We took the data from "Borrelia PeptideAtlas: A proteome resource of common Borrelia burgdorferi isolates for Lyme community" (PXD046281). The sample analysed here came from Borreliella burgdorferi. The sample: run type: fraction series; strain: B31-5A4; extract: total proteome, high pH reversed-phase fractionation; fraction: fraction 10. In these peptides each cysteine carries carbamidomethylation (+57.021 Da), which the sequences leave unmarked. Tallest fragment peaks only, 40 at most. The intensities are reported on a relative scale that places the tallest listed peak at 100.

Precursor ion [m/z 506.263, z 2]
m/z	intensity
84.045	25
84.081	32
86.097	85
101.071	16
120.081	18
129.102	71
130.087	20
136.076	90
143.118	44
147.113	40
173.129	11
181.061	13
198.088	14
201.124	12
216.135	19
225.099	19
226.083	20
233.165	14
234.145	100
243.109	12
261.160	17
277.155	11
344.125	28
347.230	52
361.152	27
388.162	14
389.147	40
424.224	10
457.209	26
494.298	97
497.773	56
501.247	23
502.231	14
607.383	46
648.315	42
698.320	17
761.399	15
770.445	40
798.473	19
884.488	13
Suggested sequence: not identified
Neutral mass: 1010.511 Da